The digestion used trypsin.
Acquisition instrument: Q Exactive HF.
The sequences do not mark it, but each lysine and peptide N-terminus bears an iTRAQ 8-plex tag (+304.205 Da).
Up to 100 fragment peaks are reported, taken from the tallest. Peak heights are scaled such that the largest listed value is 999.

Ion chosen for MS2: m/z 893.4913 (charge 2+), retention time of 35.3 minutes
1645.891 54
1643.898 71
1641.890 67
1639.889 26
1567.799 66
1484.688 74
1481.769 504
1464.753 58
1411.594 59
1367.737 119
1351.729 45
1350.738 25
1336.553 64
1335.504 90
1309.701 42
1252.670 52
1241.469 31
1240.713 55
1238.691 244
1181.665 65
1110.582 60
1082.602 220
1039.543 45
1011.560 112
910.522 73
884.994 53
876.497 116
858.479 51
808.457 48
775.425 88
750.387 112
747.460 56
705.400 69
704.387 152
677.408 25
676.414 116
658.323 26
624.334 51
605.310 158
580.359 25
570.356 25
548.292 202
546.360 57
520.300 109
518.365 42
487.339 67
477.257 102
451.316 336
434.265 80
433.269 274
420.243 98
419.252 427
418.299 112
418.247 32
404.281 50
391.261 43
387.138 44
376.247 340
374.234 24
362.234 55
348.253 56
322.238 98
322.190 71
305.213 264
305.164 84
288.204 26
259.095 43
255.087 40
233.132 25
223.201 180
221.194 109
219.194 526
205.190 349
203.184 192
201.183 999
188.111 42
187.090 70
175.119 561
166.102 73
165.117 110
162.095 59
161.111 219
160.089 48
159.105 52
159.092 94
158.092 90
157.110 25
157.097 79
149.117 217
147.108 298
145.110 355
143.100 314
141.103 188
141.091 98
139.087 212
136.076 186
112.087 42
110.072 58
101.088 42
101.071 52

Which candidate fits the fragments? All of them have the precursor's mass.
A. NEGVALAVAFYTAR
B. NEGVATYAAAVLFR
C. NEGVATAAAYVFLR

Best fit: B
In terms of matched b and y ions, the counts are 11 for A, 20 for B and 16 for C.

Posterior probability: 99%
What each peak is: 175.119 y1 +R; 322.190 y2 +F; 676.414 y6; 747.460 y7 +A; 374.234 y7++; 910.522 y8 +Y; 1011.560 y9 +T; 1082.602 y10 +A; 1181.665 y11 +V; 1238.691 y12 +G; 1367.737 y13 +E; 419.252 b1 +N; 548.292 b2 +E; 605.310 b3 +G; 704.387 b4 +V; 775.425 b5 +A; 1039.543 b7 +TY; 1110.582 b8 +A; 1252.670 b10 +AA; 1351.729 b11 +V; 157.110 y1-H2O; 158.092 y1-NH3; 305.164 y2-NH3; 418.247 y3-NH3; 858.479 b6-H2O; 391.261 a1; 520.300 a2; 884.994 precursor-NH3++; 112.087 immonium R-NH3; 136.076 immonium Y; 305.213 tag ion
Probable co-eluting peptide: GDFIALDLGGSNFR (2+, m/z 893.47): 624.334 b3; 750.387 y7; 808.457 b5; 1309.701 y12